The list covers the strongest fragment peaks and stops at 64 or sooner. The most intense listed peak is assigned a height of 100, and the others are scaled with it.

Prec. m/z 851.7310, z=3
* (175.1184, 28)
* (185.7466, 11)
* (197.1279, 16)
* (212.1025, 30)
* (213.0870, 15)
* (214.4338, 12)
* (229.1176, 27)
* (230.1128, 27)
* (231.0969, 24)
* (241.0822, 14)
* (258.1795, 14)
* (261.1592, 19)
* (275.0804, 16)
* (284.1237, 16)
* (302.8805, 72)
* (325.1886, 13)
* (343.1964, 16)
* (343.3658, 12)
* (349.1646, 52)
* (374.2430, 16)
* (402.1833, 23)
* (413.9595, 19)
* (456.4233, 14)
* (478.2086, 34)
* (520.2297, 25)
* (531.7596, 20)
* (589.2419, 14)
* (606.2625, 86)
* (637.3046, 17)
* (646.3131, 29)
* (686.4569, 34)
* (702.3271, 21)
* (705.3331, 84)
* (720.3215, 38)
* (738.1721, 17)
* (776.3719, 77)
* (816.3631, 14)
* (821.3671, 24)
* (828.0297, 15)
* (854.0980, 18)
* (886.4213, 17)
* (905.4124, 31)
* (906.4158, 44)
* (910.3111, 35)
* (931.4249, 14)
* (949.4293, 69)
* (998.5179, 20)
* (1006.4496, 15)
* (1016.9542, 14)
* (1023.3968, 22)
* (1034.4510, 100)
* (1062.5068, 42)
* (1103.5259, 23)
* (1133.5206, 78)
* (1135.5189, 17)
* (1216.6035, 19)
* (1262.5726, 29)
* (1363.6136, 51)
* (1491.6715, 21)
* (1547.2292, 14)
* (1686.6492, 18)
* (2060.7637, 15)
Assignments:
* 1034.4510 = y8
* 606.2625 = y4
* 705.3331 = y5
* 1133.5206 = y9
* 776.3719 = y6
* 949.4293 = b8
* 349.1646 = y2
* 1363.6136 = y11
* 1062.5068 = b9
* 720.3215 = b6
* 478.2086 = y3
* 905.4124 = y7
* 212.1025 = int(TQ-H2O)
* 1262.5726 = y10
* 646.3131 = b11^2+
* 175.1184 = y1
* 230.1128 = int(TQ)
* 229.1176 = int(DL)
* 821.3671 = b7
* 231.0969 = y3-NH3^2+
* 402.1833 = b7-H2O^2+
* 702.3271 = b12-NH3^2+
* 1491.6715 = y12
* 998.5179 = b9-CH4SO
* 531.7596 = b9^2+
* 637.3046 = b11-H2O^2+
* 343.1964 = int(LTQ)
* 589.2419 = y4-NH3
* 931.4249 = b8-H2O
* 325.1886 = int(LTQ-H2O)
Peptide: KM[Oxidation]ESDLTQLQTEVEEAVQEC[Propionamide]R - 90%
Chemical formula: C103H173N29O42S2
Calculated mass: 2552.1734 Da
Precursor error: -0.9 ppm
Bond coverage: 15 of 20
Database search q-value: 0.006
Protein match: Myosin-6 (Myh6, Q02566)
Taxon: Mus musculus
Measured neutral mass: 2552.171 Da
Stretches of unproven order: K1-L6

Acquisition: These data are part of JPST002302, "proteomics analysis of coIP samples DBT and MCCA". The origin of the sample is Mus musculus. Recorded for this sample: treatment: anti-MCCA antibody pull-down. Digest: trypsin. How were the spectra acquired? On Q Exactive, using HCD.